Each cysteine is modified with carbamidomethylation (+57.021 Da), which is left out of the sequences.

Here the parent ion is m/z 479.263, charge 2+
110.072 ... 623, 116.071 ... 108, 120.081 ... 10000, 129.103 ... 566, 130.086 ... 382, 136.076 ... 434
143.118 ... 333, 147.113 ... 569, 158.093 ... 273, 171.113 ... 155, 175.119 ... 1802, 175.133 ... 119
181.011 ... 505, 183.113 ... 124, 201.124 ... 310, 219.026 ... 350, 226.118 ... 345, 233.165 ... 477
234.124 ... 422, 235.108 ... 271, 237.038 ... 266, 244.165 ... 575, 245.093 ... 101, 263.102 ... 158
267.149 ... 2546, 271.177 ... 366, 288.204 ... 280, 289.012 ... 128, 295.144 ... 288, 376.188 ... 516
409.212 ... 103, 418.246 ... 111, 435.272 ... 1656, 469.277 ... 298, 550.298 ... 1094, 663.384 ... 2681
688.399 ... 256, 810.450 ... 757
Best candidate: FFIDFIR (confidence 99%)
Modifications: none; Matched intensity: 75%; Precursor neutral mass: 956.511 Da; Order not fixed by the main ion series: none
Peak annotations:
110.072 ... 623 <?>, 116.071 ... 108 <?>, 120.081 ... 10000 <F immonium>, 129.103 ... 566 <?>, 130.086 ... 382 <?>, 136.076 ... 434 <?>
143.118 ... 333 <?>, 147.113 ... 569 <?>, 158.093 ... 273 <y(1)-NH3>, 171.113 ... 155 <?>, 175.119 ... 1802 <y(1)>, 175.133 ... 119 <?>
181.011 ... 505 <?>, 183.113 ... 124 <?>, 201.124 ... 310 <?>, 219.026 ... 350 <?>, 226.118 ... 345 <?>, 233.165 ... 477 <?>
234.124 ... 422 <?>, 235.108 ... 271 <internal-DF-CO>, 237.038 ... 266 <?>, 244.165 ... 575 <?>, 245.093 ... 101 <?>, 263.102 ... 158 <internal-DF>
267.149 ... 2546 <a(2)>, 271.177 ... 366 <y(2)-NH3>, 288.204 ... 280 <y(2)>, 289.012 ... 128 <?>, 295.144 ... 288 <b(2)>, 376.188 ... 516 <internal-FID>
409.212 ... 103 <?>, 418.246 ... 111 <y(3)-NH3>, 435.272 ... 1656 <y(3)>, 469.277 ... 298 <?>, 550.298 ... 1094 <y(4)>, 663.384 ... 2681 <y(5)>
688.399 ... 256 <?>, 810.450 ... 757 <y(6)>

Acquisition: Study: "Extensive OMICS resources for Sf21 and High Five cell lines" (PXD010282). Species in the dataset: Spodoptera frugiperda and Trichoplusia ni. The sample: strain: Sf21; material: cells; extract: tryptic peptides, high pH reversed-phase prefractionated; method: MaxQuant Andromeda peak list, HCD FTMS. The proteins were cleaved with trypsin. These are deconvoluted peaks, so an ion of higher charge, the precursor included, can appear at its 1+ m/z.